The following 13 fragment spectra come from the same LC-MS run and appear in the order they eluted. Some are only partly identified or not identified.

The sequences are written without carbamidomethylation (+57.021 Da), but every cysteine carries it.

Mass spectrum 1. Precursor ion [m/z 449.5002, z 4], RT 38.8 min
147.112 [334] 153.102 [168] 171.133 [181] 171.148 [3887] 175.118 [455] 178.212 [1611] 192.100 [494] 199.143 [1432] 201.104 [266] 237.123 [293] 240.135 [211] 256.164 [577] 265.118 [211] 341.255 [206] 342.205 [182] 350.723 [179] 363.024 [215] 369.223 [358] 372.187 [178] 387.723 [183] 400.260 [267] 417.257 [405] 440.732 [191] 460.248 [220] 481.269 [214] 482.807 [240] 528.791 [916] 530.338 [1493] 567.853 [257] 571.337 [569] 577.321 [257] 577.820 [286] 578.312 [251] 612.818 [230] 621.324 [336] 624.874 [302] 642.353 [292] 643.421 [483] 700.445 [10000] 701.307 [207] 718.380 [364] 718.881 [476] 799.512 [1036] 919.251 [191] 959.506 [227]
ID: AK(gg)KEAPPMEKPEVVK - uncertain; or AKK(gg)EAPPMEKPEVVK - outside chance
Protein: Small ribosomal subunit protein uS19 (RPS15, P62841)
Position in protein: 63-77
Organism: Homo sapiens
Annotated peaks for the leading candidate:
147.112: y1
528.791: y9²⁺
571.337: y5
577.321: y10²⁺
577.820: y10²⁺ iso1
612.818: b10²⁺
642.353: b5
959.506: y8

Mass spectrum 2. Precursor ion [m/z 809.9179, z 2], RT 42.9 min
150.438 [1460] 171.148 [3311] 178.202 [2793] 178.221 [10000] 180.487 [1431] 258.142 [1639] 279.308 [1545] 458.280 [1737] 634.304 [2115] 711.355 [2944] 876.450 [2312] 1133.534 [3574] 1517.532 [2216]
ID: VVSSIEQK(gg)TEGAEK - uncertain
Annotated peaks:
171.148: a2
258.142: y2-H2O
634.304: y6
876.450: y7
1133.534: y9

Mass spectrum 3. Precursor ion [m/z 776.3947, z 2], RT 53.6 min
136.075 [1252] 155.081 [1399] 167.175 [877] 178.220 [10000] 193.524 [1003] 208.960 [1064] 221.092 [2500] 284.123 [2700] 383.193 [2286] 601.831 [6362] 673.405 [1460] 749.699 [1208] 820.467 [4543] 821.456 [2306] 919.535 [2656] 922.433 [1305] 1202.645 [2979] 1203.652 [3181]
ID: YGEPGEVFINK(gg)GK - favoured; or YGEPGEVFINKGK(gg) - outside chance
Protein: Splicing factor, proline- and glutamine-rich (SFPQ, P23246)
Position in protein: 320-332
Organism: Homo sapiens
Annotated peaks for the leading candidate:
136.075: imm(Y)
155.081: internal PG
221.092: b2
284.123: internal GEP
383.193: internal PGEV
601.831: y10²⁺
673.405: y5
820.467: y6
919.535: y7
1202.645: y10
1203.652: y10 iso1

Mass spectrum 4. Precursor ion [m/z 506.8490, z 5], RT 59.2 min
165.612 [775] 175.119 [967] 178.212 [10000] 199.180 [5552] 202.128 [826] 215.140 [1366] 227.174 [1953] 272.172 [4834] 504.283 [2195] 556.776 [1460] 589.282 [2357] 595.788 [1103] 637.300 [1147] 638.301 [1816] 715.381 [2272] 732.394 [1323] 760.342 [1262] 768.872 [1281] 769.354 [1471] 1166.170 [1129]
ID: IIEIHQEMFNYNEHEVSK(gg)R - probable
PTMs: a diglycine remnant of ubiquitin on K18
Theoretical neutral mass: 2529.2071 Da
Error: +0.6 ppm
Explained intensity: 45%
Protein: Pre-mRNA-processing factor 39 (PRPF39, Q86UA1)
Position in protein: 313-331
Organism: Homo sapiens
Annotated peaks:
175.119: y1
199.180: a2
227.174: b2
504.283: y3
556.776: y8²⁺
638.301: y9²⁺
715.381: y5-NH3
732.394: y5
760.342: y11-NH3²⁺
768.872: y11²⁺

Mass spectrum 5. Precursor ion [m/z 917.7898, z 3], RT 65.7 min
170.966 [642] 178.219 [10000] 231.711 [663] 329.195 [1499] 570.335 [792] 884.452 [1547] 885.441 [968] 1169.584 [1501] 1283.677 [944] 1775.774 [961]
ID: ELSHATIDSK(gg)TGDLGDINAEQLPGR - uncertain
Annotated peaks:
329.195: y3
570.335: y5
884.452: y8
1169.584: y11

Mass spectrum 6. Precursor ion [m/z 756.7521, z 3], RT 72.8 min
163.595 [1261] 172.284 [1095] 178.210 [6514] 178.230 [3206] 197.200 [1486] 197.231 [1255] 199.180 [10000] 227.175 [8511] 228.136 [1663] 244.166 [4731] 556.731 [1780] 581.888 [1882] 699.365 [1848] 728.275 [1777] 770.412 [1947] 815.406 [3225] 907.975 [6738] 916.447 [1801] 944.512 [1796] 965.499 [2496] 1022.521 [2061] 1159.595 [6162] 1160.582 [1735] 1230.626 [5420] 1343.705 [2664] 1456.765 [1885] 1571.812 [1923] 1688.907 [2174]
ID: IIINPSSSLLASQDETK(gg)LPK - probable
PTMs: a diglycine remnant of ubiquitin on K17
Theoretical neutral mass: 2267.2373 Da
Error: -1.2 ppm
Explained intensity: 54%
Protein: E3 ubiquitin-protein ligase RNF216 (RNF216, Q9NWF9)
Position in protein: 335-354
Organism: Homo sapiens
Annotated peaks:
199.180: a2
227.175: b2
228.136: internal IN
244.166: y2
907.975: y16²⁺
944.512: y7
1159.595: y9
1230.626: y10
1343.705: y11

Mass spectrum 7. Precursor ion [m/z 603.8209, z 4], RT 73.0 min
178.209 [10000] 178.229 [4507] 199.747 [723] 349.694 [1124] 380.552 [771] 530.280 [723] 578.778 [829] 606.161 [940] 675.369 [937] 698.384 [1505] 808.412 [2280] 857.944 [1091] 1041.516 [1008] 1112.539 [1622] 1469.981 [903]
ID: DKLNNLVLFDKATYDK(gg)LCK - uncertain
Annotated peaks:
349.694: b6²⁺
698.384: b6
808.412: y12²⁺
857.944: y13²⁺
1112.539: y8

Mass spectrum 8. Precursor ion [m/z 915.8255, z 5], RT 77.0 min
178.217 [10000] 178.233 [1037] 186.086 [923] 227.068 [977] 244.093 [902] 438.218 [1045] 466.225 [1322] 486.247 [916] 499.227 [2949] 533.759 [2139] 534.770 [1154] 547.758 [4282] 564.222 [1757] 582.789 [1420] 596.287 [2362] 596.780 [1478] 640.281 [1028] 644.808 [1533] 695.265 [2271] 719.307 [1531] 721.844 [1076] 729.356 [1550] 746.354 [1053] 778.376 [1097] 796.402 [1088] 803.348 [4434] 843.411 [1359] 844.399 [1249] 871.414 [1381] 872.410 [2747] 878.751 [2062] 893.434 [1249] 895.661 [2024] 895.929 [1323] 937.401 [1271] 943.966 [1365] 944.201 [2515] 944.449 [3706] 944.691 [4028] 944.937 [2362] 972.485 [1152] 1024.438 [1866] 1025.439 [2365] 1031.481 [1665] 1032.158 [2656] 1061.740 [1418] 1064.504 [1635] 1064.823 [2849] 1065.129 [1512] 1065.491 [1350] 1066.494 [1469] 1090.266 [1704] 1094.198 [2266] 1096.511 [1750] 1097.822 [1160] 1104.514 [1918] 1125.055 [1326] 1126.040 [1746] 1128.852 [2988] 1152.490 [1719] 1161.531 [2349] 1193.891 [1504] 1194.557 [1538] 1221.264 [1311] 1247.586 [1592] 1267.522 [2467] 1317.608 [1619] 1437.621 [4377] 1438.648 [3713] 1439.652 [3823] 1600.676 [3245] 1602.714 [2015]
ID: YGPQYGHPPPPPPPPEYGPHADSPVLMVYGLDQSK(gg)MNCDR - probable
PTMs: a diglycine remnant of ubiquitin on K35
Theoretical neutral mass: 4574.0882 Da
Error: +0.6 ppm
Explained intensity: 30%
Protein: Heterogeneous nuclear ribonucleoprotein L (HNRNPL, P14866)
Position in protein: 359-398
Organism: Homo sapiens
Annotated peaks:
499.227: b9²⁺
547.758: b10²⁺
564.222: y4
596.287: b11²⁺
644.808: b12²⁺
695.265: y5
719.307: y11²⁺
803.348: b7
937.401: y6
1024.438: y7
1025.439: y7 iso1
1096.511: y28³⁺
1128.852: y29³⁺
1152.490: y8
1267.522: y9
1437.621: y11
1600.676: y12

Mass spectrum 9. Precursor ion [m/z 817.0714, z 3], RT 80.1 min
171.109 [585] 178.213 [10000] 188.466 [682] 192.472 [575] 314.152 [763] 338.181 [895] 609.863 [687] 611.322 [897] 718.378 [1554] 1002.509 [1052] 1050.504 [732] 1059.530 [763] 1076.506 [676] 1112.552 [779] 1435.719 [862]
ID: MSLFYAEATPM(ox)LK(gg)TLSDATTK - uncertain; or MSLFYAEATPM(ox)LKTLSDATTK(gg) - outside chance
Annotated peaks for the leading candidate:
314.152: b3-H2O
718.378: y12²⁺
1050.504: y18-H2O²⁺
1059.530: y18²⁺
1435.719: y12

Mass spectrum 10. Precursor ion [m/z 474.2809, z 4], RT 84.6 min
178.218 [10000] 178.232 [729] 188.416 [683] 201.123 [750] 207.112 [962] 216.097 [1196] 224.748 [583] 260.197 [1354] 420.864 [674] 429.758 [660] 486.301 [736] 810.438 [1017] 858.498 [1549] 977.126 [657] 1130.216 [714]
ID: DIKPENLLLGLK(gg)GELK - probable
PTMs: a diglycine remnant of ubiquitin on K12
Theoretical neutral mass: 1893.0935 Da
Error: +0.5 ppm
Explained intensity: 27%
Protein: Aurora kinase B (AURKB, Q96GD4)
Position in protein: 200-215
Organism: Homo sapiens
Annotated peaks:
201.123: a2
260.197: y2
429.758: y7²⁺
486.301: y8²⁺
810.438: b7
858.498: y7

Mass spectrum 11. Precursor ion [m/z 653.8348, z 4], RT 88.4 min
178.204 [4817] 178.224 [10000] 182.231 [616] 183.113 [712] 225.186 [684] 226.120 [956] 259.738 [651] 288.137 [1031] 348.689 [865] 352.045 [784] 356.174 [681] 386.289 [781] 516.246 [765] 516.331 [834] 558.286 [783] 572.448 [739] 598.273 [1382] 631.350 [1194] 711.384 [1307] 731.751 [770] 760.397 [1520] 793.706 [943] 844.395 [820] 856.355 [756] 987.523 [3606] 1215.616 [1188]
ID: ETVVEVPQVTWEDIGGLEDVK(gg)R - probable
PTMs: a diglycine remnant of ubiquitin on K21
Theoretical neutral mass: 2611.3130 Da
Error: -1.1 ppm
Explained intensity: 25%
Protein: Transitional endoplasmic reticulum ATPase (VCP, P55072)
Position in protein: 466-487
Organism: Homo sapiens
Annotated peaks:
516.246: internal VTWE
516.331: y3
558.286: b5
631.350: y4
760.397: y5
987.523: y8
1215.616: y10

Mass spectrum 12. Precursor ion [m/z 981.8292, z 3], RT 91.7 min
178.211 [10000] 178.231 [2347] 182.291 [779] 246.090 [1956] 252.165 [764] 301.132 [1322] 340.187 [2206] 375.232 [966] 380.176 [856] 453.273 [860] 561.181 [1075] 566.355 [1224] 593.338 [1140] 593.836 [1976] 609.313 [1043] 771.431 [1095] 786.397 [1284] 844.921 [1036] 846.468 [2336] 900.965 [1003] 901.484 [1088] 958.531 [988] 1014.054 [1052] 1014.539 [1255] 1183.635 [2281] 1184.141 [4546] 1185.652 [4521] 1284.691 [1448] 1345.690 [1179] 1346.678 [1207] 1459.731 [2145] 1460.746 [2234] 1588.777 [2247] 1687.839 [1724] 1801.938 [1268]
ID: GMGMNSPELLLLVENCPK(gg)GAETLVTR - probable
PTMs: a diglycine remnant of ubiquitin on K18
Theoretical neutral mass: 2942.4664 Da
Error: -0.2 ppm
Explained intensity: 56%
Protein: Symplekin (SYMPK, Q92797)
Position in protein: 833-858
Organism: Homo sapiens
Annotated peaks:
246.090: b3
340.187: internal PEL
375.232: y3
453.273: internal PELL
561.181: b6-NH3
566.355: internal PELLL
593.338: y10²⁺
771.431: y7-H2O
846.468: y8
900.965: y15²⁺
1014.054: y17²⁺
1183.635: y20²⁺
1184.141: y20²⁺ iso1
1185.652: y10
1345.690: y11
1459.731: y12
1460.746: y12 iso1
1588.777: y13
1687.839: y14

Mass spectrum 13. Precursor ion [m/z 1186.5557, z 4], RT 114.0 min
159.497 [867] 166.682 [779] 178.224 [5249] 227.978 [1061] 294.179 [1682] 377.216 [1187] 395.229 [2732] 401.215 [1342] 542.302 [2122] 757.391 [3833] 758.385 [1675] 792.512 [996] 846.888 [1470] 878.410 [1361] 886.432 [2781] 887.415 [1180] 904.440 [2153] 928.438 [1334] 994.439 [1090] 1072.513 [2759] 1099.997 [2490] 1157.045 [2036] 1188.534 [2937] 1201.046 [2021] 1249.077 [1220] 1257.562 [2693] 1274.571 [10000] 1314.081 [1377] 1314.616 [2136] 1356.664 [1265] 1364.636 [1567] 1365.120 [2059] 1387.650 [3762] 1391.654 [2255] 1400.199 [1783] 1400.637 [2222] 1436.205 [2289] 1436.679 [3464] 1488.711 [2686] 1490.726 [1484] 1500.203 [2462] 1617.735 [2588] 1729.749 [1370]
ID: GLATFCLDK(gg)EALKDEYDDLSDLTAAQQETLSDWESQFTFK - favoured; or GLATFCLDKEALK(gg)DEYDDLSDLTAAQQETLSDWESQFTFK - outside chance
Protein: Membrane-associated progesterone receptor component 1 (PGRMC1, O00264)
Position in protein: 124-163
Organism: Homo sapiens
Annotated peaks for the leading candidate:
294.179: y2
377.216: y3-H2O
395.229: y3
542.302: y4
757.391: y6
878.410: b8
886.432: y7
928.438: y15-H2O²⁺
1072.513: y8
1099.997: b18²⁺
1249.077: b21-NH3²⁺
1257.562: b21²⁺
1274.571: y10
1364.636: b23²⁺
1387.650: y11
1391.654: b24-NH3²⁺
1488.711: y12
1617.735: y13

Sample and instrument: The origin of the sample is Homo sapiens. Experimental condition: strain: HEK293T; material: cells; genotype: mysterin RING finger mutant (H4014N) overexpression; extract: K-ε-GG ubiquitin remnant peptide enrichment. Proteins were digested with trypsin. MS/MS on Orbitrap Fusion Lumos, fragmentation by HCD.